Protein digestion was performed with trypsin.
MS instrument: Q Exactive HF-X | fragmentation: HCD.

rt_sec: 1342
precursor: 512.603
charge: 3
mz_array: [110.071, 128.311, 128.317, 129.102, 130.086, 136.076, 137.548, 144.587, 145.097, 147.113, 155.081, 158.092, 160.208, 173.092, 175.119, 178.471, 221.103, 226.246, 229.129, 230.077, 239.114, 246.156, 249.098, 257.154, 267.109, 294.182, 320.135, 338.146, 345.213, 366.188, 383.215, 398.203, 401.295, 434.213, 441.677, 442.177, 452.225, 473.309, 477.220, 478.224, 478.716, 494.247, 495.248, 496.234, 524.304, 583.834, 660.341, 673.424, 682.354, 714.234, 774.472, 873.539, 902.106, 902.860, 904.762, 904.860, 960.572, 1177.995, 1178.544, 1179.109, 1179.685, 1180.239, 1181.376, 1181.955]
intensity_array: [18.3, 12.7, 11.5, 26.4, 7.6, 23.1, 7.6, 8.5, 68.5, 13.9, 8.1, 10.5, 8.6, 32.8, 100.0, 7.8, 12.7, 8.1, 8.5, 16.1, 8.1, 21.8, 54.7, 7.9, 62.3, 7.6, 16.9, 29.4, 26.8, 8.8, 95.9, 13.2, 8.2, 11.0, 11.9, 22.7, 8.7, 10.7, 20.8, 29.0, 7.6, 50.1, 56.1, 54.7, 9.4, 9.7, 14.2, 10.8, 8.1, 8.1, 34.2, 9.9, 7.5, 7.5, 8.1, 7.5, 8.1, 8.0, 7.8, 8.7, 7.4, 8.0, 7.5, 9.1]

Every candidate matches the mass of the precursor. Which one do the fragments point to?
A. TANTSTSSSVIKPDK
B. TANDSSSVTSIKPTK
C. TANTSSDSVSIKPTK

B; TANDSSSVTSIKPTK. Matched b and y ions per candidate: 3 for A, 10 for B and 6 for C.

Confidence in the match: 0.99
Interpreted peaks:
m/z 129.102: y1-H2O
m/z 130.086: y1-NH3
m/z 145.097: a2
m/z 147.113: y1
m/z 155.081: b2-H2O
m/z 173.092: b2
m/z 345.213: y3
m/z 473.309: y4
m/z 524.304: y10++
m/z 673.424: y6
m/z 682.354: y13++
m/z 774.472: y7
m/z 873.539: y8
m/z 960.572: y9